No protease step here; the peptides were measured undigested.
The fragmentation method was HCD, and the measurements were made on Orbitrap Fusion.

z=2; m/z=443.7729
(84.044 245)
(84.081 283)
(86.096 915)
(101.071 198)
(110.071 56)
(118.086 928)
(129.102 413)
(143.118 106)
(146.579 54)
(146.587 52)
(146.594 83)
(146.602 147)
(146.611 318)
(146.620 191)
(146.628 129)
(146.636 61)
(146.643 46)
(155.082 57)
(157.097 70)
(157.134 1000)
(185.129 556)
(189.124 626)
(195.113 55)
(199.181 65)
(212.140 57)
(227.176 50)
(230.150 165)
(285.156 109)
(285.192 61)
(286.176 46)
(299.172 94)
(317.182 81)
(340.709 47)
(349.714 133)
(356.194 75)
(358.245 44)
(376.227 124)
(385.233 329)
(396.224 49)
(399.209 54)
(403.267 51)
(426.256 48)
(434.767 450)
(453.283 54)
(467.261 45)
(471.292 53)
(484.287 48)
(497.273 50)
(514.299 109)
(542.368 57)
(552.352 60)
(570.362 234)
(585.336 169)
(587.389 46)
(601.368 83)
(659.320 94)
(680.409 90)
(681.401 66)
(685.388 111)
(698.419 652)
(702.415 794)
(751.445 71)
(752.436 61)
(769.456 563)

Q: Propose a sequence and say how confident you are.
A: ALTKGVQAV (confident)

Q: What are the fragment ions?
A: y(1) 118.086; y(2) 189.124; y(3) 317.182; y(6) 601.368; y(7) 702.415; b(2) 185.129; b(3) 286.176; b(5) 471.292; b(6) 570.362; b(7) 698.419; b(7)++ 349.714; b(8) 769.456; b(8)++ 385.233; y(3)-H2O 299.172; y(7)-NH3 685.388; b(5)-H2O 453.283; b(6)-H2O 552.352; b(7)-H2O 680.409; b(7)-H2O++ 340.709; b(8)-H2O 751.445; b(8)-NH3 752.436; b(8)-H2O++ 376.227; a(2) 157.134; a(6) 542.368; parent-H2O++ 434.767; internal-GV-CO 129.102; internal-GV 157.097; internal-TK-H2O 212.140; internal-TK 230.150; internal-GVQ 285.156; internal-KGV 285.192; internal-GVQA 356.194; Q-NH3 immonium 84.044; K-NH3 immonium 84.081; L/I immonium 86.096; Q immonium 101.071